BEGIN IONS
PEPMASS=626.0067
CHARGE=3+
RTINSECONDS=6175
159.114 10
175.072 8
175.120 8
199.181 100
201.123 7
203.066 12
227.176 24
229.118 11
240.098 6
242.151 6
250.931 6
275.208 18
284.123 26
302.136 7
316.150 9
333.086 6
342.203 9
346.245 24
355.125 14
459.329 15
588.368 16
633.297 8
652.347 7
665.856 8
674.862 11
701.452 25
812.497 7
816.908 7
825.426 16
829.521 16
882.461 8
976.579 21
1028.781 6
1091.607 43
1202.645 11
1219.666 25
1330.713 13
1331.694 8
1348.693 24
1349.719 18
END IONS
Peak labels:
ion	m/z
y2	275.208
y3	346.245
y4	459.329
y5	588.368
y6	701.452
y7	829.521
y8	976.579
y9	1091.607
y10	1219.666
y11	1348.693
y11^2	674.862
y14^2	825.426
b2	227.176
b3	342.203
y7-17	812.497
y10-17	1202.645
y11-18	1330.713
y11-17	1331.694
y11-18^2	665.856
y14-17^2	816.908
a2	199.181
int DS-28	175.072
int LD-28	201.123
int DS	203.066
int LD	229.118
int QL	242.151
int DSV-18	284.123
int DSV	302.136
int LDS	316.150
Best candidate: LLDSVEQDFQLEIAKK [0.99]
Error: -0.4 ppm
Explained intensity: 84%
Bond coverage: 12 of 15
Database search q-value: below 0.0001
Protein: Twinfilin-2 (Twf2, Q9Z0P5)
Protein positions: 279-294
Measured neutral mass: 1874.998 Da
Order taken from the database: S4-V5

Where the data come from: Sample from Mus musculus. Protease: trypsin. Instrument and fragmentation method: Orbitrap Exploris 480, HCD.